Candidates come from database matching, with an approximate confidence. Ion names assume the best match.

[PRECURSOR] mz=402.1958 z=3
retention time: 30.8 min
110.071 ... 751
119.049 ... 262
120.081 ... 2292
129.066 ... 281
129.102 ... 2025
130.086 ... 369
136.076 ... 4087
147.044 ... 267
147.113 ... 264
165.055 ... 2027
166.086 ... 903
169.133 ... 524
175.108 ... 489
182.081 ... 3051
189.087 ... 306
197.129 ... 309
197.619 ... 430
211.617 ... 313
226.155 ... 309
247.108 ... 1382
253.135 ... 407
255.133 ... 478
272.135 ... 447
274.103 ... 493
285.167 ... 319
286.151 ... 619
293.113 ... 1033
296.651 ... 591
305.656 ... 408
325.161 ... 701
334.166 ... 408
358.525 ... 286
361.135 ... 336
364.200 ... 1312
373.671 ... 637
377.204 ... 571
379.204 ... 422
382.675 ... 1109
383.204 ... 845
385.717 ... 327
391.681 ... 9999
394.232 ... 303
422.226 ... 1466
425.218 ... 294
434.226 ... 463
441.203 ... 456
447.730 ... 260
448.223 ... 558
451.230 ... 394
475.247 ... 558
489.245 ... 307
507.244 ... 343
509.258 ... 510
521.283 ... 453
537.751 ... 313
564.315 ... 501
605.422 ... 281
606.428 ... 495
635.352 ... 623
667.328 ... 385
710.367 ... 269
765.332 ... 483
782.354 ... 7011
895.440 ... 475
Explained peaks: 182.081 (y1); 285.167 (b2); 422.226 (b3); 211.617 (b3^2+); 509.258 (b4); 255.133 (b4^2+); 305.656 (b5^2+); 667.328 (b6); 334.166 (b6^2+); 782.354 (b7); 391.681 (b7^2+); 895.440 (b8); 448.223 (b8^2+); 293.113 (y2-NH3); 296.651 (b5-H2O^2+); 325.161 (b6-H2O^2+); 765.332 (b7-NH3); 382.675 (b7-H2O^2+); 394.232 (a3); 189.087 (ST internal); 274.103 (TGD internal); 361.135 (STGD internal); 110.071 (imm(H)); 136.076 (imm(Y))
What it could be: {"RQHSTGDLQY": "99%"}
Chemical formula: C50H77N17O18
Calculated monoisotopic mass: 1203.5632 Da
Error: +1.9 ppm
Matched intensity: 60%
Bond coverage: 8 of 9
Taxon: Homo sapiens

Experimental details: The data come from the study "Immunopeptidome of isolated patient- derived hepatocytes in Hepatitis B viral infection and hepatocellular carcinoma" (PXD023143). The sample comes from Homo sapiens. The sample: extract: HLA-I bound peptides (immunoprecipitation). No protease was used to prepare these peptides. Spectra were recorded on Orbitrap Fusion Lumos using HCD fragmentation.